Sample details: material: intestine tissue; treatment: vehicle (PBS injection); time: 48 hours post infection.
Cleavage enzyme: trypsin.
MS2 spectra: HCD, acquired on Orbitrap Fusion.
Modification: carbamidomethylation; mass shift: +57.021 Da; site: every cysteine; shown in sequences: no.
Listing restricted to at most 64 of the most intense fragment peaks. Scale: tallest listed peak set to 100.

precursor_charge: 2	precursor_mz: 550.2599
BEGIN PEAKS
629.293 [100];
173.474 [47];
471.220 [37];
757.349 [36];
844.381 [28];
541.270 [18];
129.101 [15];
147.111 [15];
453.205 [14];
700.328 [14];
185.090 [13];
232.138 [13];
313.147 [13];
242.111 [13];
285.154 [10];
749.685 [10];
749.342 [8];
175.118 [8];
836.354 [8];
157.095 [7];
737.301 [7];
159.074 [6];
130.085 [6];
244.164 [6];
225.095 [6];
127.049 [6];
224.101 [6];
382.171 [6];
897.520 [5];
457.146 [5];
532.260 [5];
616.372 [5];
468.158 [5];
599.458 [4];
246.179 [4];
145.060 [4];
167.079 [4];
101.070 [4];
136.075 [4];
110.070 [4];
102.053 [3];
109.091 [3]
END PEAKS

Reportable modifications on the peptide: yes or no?
No, there is none to report.

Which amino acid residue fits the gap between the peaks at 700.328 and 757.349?
The difference is 57.021, which corresponds to glycine (G), residue mass 57.021.

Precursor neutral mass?
1098.505 Da, which is the difference m/z − 1.00728 multiplied by 2.

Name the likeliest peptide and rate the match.
TGPSGAPGQDGR (near certain)

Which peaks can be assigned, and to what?
- 629.293: y6
- 757.349: y8
- 844.381: y9
- 453.205: b6-H2O
- 700.328: y7
- 185.090: int(PS)
- 232.138: y2
- 313.147: int(PSGA)
- 242.111: int(GPS)
- 175.118: y1
- 157.095: int(PS-CO)
- 159.074: b2
- 127.049: int(SG-H2O)
- 224.101: int(GPS-H2O)
- 382.171: b5-H2O
- 145.060: int(SG)
- 167.079: int(PS-H2O)
- 101.070: imm. Q

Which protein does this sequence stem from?
Collagen alpha-1(I) chain-like protein (ROHU_005958, A0A498N8X6), residues 550 to 561; it is shared, with other genes numbering 1.